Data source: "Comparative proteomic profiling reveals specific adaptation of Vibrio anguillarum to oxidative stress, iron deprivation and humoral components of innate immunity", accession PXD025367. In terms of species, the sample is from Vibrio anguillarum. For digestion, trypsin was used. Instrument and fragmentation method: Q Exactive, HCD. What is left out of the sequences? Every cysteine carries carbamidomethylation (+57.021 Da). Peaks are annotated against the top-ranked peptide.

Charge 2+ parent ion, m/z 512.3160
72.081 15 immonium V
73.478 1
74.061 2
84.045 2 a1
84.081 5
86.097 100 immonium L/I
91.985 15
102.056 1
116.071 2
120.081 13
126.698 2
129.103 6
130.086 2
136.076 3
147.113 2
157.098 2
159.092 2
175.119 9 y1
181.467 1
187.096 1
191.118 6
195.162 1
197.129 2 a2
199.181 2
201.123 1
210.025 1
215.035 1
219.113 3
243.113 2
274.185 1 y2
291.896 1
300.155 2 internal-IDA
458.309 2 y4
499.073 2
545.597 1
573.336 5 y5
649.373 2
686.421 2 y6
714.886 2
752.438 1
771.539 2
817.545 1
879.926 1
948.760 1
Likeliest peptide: (pyro)-QLIIDAIVR - 0.95
Precursor mass error: +4.9 ppm | Bond coverage: 5 of 8 | Protein: Ribosome assembly RNA-binding protein YhbY (yhbY, A0A191W1R6) | Residues: 60-68 | Taxon: Vibrio anguillarum | Residues whose order the peaks leave open: Q1-I3, A6-I7